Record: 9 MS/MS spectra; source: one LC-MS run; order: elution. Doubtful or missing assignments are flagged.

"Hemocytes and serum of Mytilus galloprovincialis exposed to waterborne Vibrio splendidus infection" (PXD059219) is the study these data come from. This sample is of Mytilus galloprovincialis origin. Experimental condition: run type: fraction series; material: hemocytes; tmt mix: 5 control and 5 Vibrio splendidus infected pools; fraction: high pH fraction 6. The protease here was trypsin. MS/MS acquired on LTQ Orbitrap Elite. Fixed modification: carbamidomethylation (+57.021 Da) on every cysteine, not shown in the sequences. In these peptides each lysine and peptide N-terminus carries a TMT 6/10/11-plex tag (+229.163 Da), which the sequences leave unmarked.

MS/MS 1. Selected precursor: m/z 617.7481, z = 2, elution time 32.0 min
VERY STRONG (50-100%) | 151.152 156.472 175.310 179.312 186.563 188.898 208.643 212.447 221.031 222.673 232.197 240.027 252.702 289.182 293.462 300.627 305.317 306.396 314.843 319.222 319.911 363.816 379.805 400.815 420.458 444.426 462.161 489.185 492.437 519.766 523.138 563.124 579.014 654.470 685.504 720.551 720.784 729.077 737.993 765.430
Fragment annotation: no assignments
Rank 1: unknown
Observed mass: 1233.482 Da

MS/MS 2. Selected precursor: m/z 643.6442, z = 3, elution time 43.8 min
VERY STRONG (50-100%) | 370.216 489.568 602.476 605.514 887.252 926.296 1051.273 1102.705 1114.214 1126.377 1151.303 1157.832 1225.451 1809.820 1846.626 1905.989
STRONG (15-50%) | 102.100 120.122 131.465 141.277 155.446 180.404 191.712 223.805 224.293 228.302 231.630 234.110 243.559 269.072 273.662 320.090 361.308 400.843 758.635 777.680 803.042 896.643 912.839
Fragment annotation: no assignments
Rank 1: no reliable match
Observed mass: 1927.911 Da

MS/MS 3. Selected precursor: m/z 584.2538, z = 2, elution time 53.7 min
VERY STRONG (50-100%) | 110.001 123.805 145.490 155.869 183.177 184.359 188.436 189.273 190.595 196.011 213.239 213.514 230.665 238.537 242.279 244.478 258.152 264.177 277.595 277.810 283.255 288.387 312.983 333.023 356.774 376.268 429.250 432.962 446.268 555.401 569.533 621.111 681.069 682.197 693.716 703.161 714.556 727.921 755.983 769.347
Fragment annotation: no assignments
Rank 1: not identified
Observed mass: 1166.493 Da

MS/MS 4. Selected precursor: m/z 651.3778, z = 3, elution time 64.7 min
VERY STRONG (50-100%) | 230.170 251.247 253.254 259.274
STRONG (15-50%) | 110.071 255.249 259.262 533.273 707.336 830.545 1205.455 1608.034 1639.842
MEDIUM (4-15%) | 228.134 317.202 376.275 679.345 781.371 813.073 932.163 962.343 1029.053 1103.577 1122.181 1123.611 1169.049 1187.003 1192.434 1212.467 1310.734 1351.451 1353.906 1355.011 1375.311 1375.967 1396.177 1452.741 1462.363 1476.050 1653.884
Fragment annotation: 376.275 = y1 +K | 317.202 = b1 +S | 533.273 = b3 +TD | 707.336 = b5 +SS | 679.345 = a5 | 230.170 = whole tag
Rank 1: STDSSVCPGKVK, 50% / another sequence or form, 50%
Observed mass: 1951.112 Da

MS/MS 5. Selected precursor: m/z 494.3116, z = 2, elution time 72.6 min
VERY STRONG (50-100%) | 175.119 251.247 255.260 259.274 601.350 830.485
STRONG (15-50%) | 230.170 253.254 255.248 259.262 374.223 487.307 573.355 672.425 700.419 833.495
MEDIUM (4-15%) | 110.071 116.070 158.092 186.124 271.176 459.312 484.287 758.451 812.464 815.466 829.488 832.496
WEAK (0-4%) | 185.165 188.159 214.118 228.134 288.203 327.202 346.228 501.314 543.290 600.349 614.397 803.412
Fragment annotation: 175.119 = y1 +R | 288.203 = y2 +I | 501.314 = y4 +NV | 614.397 = y5 +L | 374.223 = b2 +GS | 487.307 = b3 +L | 601.350 = b4 +N | 700.419 = b5 +V | 158.092 = y1-NH3 | 271.176 = y2-NH3 | 484.287 = y4-NH3 | 346.228 = a2 | 459.312 = a3 | 573.355 = a4 | 672.425 = a5 | 327.202 = LNV internal | 230.170 = whole tag
Rank 1: GSLNVIR, 75% / another sequence or form, 25%
Observed mass: 986.609 Da

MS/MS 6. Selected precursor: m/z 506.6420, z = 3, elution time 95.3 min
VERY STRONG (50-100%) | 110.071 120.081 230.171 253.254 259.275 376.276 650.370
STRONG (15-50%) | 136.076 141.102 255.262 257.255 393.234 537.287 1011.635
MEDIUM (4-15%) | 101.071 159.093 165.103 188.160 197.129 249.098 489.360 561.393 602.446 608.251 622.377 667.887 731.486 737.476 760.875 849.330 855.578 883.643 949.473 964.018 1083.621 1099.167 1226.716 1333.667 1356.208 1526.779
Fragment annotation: 376.276 = y1 +K | 489.360 = y2 +L | 602.446 = y3 +I | 731.486 = y4 +E | 393.234 = b1 +Y | 537.287 = b3 +SG | 650.370 = b4 +I | 622.377 = a4 | 110.071 = Imm-H | 136.076 = Imm-Y | 230.171 = whole tag
Rank 1: YSGIHEILK, 98%
Mods: only the fixed ones | Monoisotopic mass: 1516.9019 Da | Backbone bonds with an ion: 7 of 8 | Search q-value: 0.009 | Observed mass: 1516.904 Da

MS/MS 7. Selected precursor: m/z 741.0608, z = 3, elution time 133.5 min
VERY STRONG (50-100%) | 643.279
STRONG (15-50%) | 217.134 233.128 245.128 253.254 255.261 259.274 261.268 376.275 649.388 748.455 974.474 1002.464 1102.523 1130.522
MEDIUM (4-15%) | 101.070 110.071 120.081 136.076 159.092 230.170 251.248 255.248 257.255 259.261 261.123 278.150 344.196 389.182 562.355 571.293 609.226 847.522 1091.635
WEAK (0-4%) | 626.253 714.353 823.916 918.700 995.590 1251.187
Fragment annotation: no assignments
Rank 1: no confident match
Observed mass: 2220.161 Da

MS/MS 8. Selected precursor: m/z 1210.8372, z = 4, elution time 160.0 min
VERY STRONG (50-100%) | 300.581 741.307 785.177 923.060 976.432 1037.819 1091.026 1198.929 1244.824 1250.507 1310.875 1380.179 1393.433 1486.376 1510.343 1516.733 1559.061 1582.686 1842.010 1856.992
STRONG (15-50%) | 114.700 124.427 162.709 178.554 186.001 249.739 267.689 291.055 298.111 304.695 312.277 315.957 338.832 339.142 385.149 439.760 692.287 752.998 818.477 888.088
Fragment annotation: no assignments
Rank 1: no reliable match
Observed mass: 4839.320 Da

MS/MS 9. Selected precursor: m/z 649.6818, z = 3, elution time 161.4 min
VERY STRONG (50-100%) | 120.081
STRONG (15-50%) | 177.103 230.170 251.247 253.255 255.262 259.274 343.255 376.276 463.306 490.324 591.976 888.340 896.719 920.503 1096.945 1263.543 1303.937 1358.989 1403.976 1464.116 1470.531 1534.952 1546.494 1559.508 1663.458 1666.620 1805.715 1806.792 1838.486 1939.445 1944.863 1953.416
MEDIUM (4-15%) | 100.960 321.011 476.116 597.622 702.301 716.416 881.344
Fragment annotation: 376.276 = y1 +K | 463.306 = y2 +S | 343.255 = b1 +L | 490.324 = b2 +F | 716.416 = b4 +PE | 920.503 = b6 +FG | 120.081 = Imm-F | 230.170 = whole tag
Rank 1: LFPEFGFSDSQSK, 90%
Mods: only the fixed ones | Monoisotopic mass: 1946.0191 Da | Backbone bonds with an ion: 6 of 12 | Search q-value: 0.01 | Observed mass: 1946.024 Da